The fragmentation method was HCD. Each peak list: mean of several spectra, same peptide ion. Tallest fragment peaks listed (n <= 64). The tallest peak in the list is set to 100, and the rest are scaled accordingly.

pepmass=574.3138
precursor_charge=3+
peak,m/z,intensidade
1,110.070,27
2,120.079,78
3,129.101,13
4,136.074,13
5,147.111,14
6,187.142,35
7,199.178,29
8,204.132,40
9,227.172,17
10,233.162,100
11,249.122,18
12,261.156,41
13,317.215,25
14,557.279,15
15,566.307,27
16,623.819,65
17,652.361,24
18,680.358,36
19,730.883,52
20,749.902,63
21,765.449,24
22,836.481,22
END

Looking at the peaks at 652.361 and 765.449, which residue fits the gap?
Spacing 113.088 -> leucine or isoleucine (L/I), residue mass 113.084.

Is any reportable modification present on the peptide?
Yes. Modification list: deamidation on N5.

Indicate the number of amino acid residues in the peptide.
The peptide has 16 residues.

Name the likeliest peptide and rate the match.
LFTLN(deam)TGHAITAYLGK (almost certain)

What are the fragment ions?
110.070,imm H
120.079,imm F
129.101,y1-H2O
136.074,imm Y
147.111,y1
204.132,y2
233.162,a2
249.122,internal FT
261.156,b2
317.215,y3
566.307,y11++
623.819,y12++
652.361,y6
680.358,y13++
730.883,y14++
765.449,y7
836.481,y8

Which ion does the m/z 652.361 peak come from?
m/z 652.361 represents y6, namely the last 6 residues (TAYLGK), charge 1+.

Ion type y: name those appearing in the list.
y1, y2, y3, y6, y7, y8, y11, y12, y13 and y14.

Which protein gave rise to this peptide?
Mannitol-1-phosphate 5-dehydrogenase (mtlD, P09424), residues 213 to 228.